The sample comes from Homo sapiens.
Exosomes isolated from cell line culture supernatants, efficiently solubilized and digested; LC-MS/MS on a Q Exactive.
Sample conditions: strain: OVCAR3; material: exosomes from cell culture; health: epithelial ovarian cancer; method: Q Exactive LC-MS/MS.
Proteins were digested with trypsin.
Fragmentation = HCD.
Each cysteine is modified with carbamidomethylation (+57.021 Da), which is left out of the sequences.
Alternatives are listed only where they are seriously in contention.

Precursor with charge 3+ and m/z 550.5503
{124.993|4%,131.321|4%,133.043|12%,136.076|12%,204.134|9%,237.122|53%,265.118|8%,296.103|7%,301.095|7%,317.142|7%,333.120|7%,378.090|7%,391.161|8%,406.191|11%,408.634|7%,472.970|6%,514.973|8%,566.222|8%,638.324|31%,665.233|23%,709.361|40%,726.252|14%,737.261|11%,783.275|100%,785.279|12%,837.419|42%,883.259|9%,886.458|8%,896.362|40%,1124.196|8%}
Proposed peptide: ASCYNSALGCCSDGK
Posterior probability: 90%
Error: +0.7 ppm
Matched intensity: 49%
Species: Homo sapiens
Order not fixed by the main ion series: A1-A7, S12-D13, G14-K15
Marked peaks: 783.28: y7; 896.36: y8; 665.23: b6-H2O; 726.25: y6; 133.04: immonium C(cam); 136.08: immonium Y; 737.26: b7-NH3; 406.19: y4; 204.13: y2; 566.22: y5; 301.10: b3-H2O; 378.09: internal GCC